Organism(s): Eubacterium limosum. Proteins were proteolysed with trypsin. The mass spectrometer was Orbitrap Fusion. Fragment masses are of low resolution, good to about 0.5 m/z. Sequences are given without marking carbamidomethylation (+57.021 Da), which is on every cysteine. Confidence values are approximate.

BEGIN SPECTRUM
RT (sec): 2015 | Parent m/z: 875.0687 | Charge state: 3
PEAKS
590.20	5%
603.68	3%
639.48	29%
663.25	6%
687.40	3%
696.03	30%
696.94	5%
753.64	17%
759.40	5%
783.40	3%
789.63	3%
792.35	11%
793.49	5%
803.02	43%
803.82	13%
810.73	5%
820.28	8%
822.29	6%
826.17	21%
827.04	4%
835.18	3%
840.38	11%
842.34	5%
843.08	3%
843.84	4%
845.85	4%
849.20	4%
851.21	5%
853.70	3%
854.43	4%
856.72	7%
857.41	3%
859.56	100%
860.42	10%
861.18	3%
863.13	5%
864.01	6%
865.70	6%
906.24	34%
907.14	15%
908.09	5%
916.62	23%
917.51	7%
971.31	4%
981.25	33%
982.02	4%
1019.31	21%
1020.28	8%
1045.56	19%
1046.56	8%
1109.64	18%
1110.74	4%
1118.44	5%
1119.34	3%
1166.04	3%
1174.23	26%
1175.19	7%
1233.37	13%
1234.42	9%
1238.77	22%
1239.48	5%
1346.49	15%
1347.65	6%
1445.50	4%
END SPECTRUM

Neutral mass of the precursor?
2622.184 Da, i.e. (m/z − 1.00728) × 3.

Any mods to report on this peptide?
The answer is no.

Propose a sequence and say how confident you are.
{"HPEAEEEDKIVLDVLNEEQEEE": 0.99}

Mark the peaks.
{"y5": 663.25, "y6": 792.35, "y7": 906.24, "y8": 1019.31, "y9": 1118.44, "y10": 1233.37, "y11": 1346.49, "y12": 1445.50, "y14 2+": 843.84, "b7": 822.29, "b11 2+": 639.48, "b12 2+": 696.03, "b13 2+": 753.64, "b14 2+": 803.02, "b15 2+": 859.56, "b16 2+": 916.62, "b17 2+": 981.25, "b18 2+": 1045.56, "b19 2+": 1109.64, "b20 2+": 1174.23, "b21 2+": 1238.77, "b21 3+": 826.17, "y6 isotope": 793.49, "y7 isotope": 907.14, "y8 isotope": 1020.28, "y9 isotope": 1119.34, "y10 isotope": 1234.42, "y11 isotope": 1347.65}

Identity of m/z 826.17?
m/z 826.17 = b21 3+; the first 21 residues (HPEAEEEDKIVLDVLNEEQEE), charge 3+.

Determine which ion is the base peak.
The ion at m/z 859.56 is b15 2+, corresponding to the first 15 residues (HPEAEEEDKIVLDVL), charge 2+.

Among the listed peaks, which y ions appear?
y5, y6, y7, y8, y9, y10, y11, y12 and y14.

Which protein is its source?
HTH marR-type domain-containing protein (B2M23_09285, A0AAC9QU13), residues 203 to 224; the same sequence is also encoded elsewhere (other genes: 2).